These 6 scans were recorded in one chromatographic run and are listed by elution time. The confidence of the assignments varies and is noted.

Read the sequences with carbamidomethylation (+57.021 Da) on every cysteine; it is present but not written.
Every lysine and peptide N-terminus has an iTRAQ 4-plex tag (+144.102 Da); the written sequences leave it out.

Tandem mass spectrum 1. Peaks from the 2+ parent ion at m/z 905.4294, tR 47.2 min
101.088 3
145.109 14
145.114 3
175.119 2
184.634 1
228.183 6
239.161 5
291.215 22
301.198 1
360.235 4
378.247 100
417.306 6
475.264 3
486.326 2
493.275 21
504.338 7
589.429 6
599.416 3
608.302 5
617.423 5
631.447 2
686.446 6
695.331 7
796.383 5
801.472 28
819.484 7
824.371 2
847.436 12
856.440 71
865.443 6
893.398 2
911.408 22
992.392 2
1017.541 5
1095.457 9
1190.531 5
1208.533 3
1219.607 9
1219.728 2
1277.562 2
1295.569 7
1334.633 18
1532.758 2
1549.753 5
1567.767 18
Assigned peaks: 145.109 -> cleaved tag, 291.215 -> y1, 360.235 -> y2-H2O, 378.247 -> y2, 417.306 -> b1, 475.264 -> y3-H2O, 486.326 -> b2-H2O, 493.275 -> y3, 504.338 -> b2, 589.429 -> a3, 599.416 -> b3-H2O, 608.302 -> y4, 617.423 -> b3, 686.446 -> b4-H3PO4, 695.331 -> y5, 801.472 -> b5-H3PO4, 824.371 -> y6, 856.440 -> precursor-H3PO4 2+, 893.398 -> y7-H2O, 911.408 -> y7, 1017.541 -> b7-H3PO4, 1095.457 -> y9-H3PO4, 1208.533 -> y10-H3PO4, 1219.607 -> b9-H3PO4, 1295.569 -> y11-H3PO4, 1334.633 -> b10-H3PO4
Call: KSLS[Phospho]DSESDDSK
Confidence: 0.80
Runners-up: KSLSDS[Phospho]ESDDSK (0.20)

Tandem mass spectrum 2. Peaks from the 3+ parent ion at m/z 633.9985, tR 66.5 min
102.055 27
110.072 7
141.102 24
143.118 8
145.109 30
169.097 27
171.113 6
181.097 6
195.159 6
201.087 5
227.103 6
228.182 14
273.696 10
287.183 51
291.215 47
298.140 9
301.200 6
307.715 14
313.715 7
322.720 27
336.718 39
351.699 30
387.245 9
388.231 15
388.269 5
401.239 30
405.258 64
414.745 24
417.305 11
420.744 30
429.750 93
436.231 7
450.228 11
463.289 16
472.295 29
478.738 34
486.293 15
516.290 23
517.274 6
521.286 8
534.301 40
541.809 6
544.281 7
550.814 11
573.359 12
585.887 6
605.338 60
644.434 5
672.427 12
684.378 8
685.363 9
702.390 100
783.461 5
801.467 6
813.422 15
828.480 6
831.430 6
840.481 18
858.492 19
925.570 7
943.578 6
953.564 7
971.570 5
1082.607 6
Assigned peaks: 102.055 -> imm E, 141.102 -> int. PA-CO, 143.118 -> int. GL-CO, 145.109 -> cleaved tag, 169.097 -> int. PA, 171.113 -> int. GL, 201.087 -> int. AE, 227.103 -> int. EP, 287.183 -> b3-H3PO4 2+, 291.215 -> y1, 298.140 -> int. EPA, 336.718 -> b4-H3PO4 2+, 351.699 -> y5 2+, 387.245 -> y2-H2O, 388.231 -> y2-NH3, 401.239 -> b5-H3PO4 2+, 405.258 -> y2, 417.305 -> b1, 429.750 -> b6-H3PO4 2+, 450.228 -> b5 2+, 478.738 -> b6 2+, 486.293 -> b7-H3PO4 2+, 516.290 -> y3-H2O, 517.274 -> y3-NH3, 534.301 -> y3, 550.814 -> b8-H3PO4 2+, 573.359 -> b3-H3PO4, 605.338 -> y4, 672.427 -> b4-H3PO4, 684.378 -> y5-H2O, 685.363 -> y5-NH3, 702.390 -> y5, 801.467 -> b5-H3PO4, 813.422 -> y6-H2O, 831.430 -> y6, 858.492 -> b6-H3PO4, 971.570 -> b7-H3PO4
Call: KSS[Phospho]VEGLEPAENK
Confidence: 0.85
Runners-up: KS[Phospho]SVEGLEPAENK (0.15)
Calculated monoisotopic mass: 1898.9716 Da
Matched intensity: 76%

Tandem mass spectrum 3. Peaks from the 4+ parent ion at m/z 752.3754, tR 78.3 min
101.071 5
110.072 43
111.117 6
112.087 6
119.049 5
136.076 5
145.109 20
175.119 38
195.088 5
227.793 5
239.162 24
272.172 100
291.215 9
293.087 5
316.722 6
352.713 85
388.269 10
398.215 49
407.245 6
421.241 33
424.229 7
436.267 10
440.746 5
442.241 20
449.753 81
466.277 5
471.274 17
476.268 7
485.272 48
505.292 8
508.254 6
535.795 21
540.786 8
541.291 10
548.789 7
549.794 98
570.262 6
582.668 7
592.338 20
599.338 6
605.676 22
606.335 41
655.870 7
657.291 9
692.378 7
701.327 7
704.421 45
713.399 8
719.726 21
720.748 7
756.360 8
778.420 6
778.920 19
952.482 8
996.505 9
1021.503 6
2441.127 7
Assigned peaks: 110.072 -> imm H, 112.087 -> imm R-NH3, 136.076 -> imm Y, 145.109 -> cleaved tag, 175.119 -> y1, 195.088 -> int. HG, 272.172 -> y2, 352.713 -> b4 2+, 421.241 -> b5 2+, 436.267 -> int. YK, 440.746 -> b6-H2O 2+, 442.241 -> y4-H3PO4, 449.753 -> b6 2+, 476.268 -> b7-H2O 2+, 485.272 -> b7 2+, 540.786 -> b8-H2O 2+, 541.291 -> b8-H2O 2+ iso1, 549.794 -> b8 2+, 582.668 -> b12 3+, 606.335 -> b9 2+, 655.870 -> b10 2+, 701.327 -> y7-H3PO4, 704.421 -> b4, 996.505 -> y10-H3PO4
Call: AKTDHGAEIVYKS[Phospho]PVVSGDTS[Phospho]PR
Confidence: 0.60
Runners-up: AKTDHGAEIVY[Phospho]KSPVVSGDTS[Phospho]PR (0.25); AKTDHGAEIVYKS[Phospho]PVVSGDT[Phospho]SPR (0.05)

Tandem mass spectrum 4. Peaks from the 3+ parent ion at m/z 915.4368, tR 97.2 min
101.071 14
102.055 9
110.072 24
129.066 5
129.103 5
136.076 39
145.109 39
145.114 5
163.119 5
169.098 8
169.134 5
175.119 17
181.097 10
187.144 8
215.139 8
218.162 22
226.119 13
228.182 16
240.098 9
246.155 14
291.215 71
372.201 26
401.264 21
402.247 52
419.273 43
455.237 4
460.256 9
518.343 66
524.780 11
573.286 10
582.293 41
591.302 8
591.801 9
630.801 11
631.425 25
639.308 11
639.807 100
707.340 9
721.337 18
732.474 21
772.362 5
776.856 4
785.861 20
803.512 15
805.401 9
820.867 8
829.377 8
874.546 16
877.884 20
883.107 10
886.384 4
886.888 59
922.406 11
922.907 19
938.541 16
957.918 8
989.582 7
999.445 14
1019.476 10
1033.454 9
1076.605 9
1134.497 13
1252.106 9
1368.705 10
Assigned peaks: 101.071 -> imm Q, 102.055 -> imm E, 136.076 -> imm Y, 145.109 -> cleaved tag, 187.144 -> int. TI-CO, 215.139 -> int. TI, 218.162 -> a1, 246.155 -> b1, 291.215 -> y1, 372.201 -> b3-H3PO4, 401.264 -> y2-H2O, 402.247 -> y2-NH3, 419.273 -> y2, 460.256 -> b7-H3PO4 2+, 518.343 -> y3, 524.780 -> b8-H3PO4 2+, 582.293 -> b9-H3PO4 2+, 631.425 -> y4, 639.807 -> b10-H3PO4 2+, 721.337 -> b11-H3PO4 2+, 732.474 -> y5, 785.861 -> b12-H3PO4 2+, 803.512 -> y6, 829.377 -> b13-H3PO4 2+, 874.546 -> y7, 886.888 -> b14-H3PO4 2+, 922.406 -> b15-H3PO4 2+, 922.907 -> b15-H3PO4 2+ iso1, 957.918 -> b16-H3PO4 2+, 989.582 -> y8, 1076.605 -> y9, 1368.705 -> y11
Call: TGS[Phospho]TSSKEDDYESDAATIVQK
Confidence: 0.75
Runners-up: TGST[Phospho]SSKEDDYESDAATIVQK (0.05); TGSTS[Phospho]SKEDDYESDAATIVQK (0.05); T[Phospho]GSTSSKEDDYESDAATIVQK (0.05)

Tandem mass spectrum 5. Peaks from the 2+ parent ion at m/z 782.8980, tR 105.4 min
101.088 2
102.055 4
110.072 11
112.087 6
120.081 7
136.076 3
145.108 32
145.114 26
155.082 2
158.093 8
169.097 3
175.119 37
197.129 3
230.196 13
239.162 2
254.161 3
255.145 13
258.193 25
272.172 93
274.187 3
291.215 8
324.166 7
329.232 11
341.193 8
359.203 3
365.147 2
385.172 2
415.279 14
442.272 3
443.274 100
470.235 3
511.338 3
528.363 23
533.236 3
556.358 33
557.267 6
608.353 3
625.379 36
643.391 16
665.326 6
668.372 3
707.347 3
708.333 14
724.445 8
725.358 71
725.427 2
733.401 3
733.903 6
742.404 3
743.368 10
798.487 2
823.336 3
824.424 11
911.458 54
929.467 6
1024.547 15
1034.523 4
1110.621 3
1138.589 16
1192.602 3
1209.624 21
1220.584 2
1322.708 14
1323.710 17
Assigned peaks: 102.055 -> imm E, 112.087 -> imm R-NH3, 145.108 -> cleaved tag, 158.093 -> y1-NH3, 169.097 -> int. PA, 175.119 -> y1, 197.129 -> int. VP, 230.196 -> a1, 254.161 -> y2-H2O, 255.145 -> y2-NH3, 258.193 -> b1, 272.172 -> y2, 329.232 -> b2, 341.193 -> y3-H3PO4, 385.172 -> int. PASE, 415.279 -> a3, 443.274 -> b3, 470.235 -> y4-H3PO4, 528.363 -> a4, 556.358 -> b4, 557.267 -> y5-H3PO4, 625.379 -> b5-H2O, 643.391 -> b5, 724.445 -> b6-H2O, 725.358 -> y7-H3PO4, 725.427 -> b6-NH3, 733.903 -> precursor-H3PO4 2+, 823.336 -> y7, 824.424 -> y8-H3PO4, 911.458 -> y9-H3PO4, 1024.547 -> y10-H3PO4, 1138.589 -> y11-H3PO4, 1209.624 -> y12-H3PO4
Call: LANISVPASES[Phospho]PR
Confidence: 0.85
Runners-up: LANISVPAS[Phospho]ESPR (0.10)
Calculated monoisotopic mass: 1563.7780 Da
Matched intensity: 79%

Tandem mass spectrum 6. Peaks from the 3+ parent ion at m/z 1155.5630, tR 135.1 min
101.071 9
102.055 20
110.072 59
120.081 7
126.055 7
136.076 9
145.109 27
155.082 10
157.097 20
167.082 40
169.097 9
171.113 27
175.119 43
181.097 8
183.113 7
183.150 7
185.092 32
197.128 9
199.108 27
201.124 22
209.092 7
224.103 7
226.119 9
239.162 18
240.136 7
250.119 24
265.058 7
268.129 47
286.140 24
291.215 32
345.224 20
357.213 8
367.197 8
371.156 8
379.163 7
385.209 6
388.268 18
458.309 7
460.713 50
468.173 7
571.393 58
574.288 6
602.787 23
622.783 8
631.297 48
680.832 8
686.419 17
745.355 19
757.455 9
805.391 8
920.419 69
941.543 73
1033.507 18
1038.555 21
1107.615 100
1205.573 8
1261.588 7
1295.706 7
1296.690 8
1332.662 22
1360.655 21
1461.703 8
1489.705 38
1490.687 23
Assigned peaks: 102.055 -> imm E, 145.109 -> cleaved tag, 157.097 -> int. GV, 167.082 -> int. PS-H2O, 171.113 -> int. LG, 175.119 -> y1, 181.097 -> int. PT-H2O, 183.113 -> int. TV-H2O, 185.092 -> int. PS, 199.108 -> int. PT, 201.124 -> int. TV, 265.058 -> int. PS[Phospho], 268.129 -> int. GVE-H2O, 286.140 -> int. GVE, 345.224 -> y3, 371.156 -> int. PSAD, 385.209 -> int. PSTV, 458.309 -> y4, 460.713 -> b7 2+, 571.393 -> y5, 602.787 -> b10 2+, 622.783 -> b11-NH3 2+, 631.297 -> b11 2+, 680.832 -> b12 2+, 686.419 -> y6, 745.355 -> b13 2+, 757.455 -> y7, 805.391 -> b6, 920.419 -> b7, 941.543 -> y9, 1033.507 -> b8, 1107.615 -> y11-H3PO4, 1261.588 -> b11, 1295.706 -> y13-H3PO4, 1332.662 -> a12, 1360.655 -> b12, 1461.703 -> a13, 1489.705 -> b13
Call: RDTSSNDINGGVEPTPSTVSTPS[Phospho]PSADLLGLR
Confidence: 0.95
Calculated monoisotopic mass: 3463.6590 Da
Matched intensity: 74%

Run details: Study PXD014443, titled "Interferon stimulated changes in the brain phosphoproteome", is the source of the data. The sample was prepared from Mus musculus. Recorded for this sample: material: primary astrocytes; extract: singly phosphorylated peptides; fraction: 2. The peptides result from digestion with trypsin. The instrument was Q Exactive.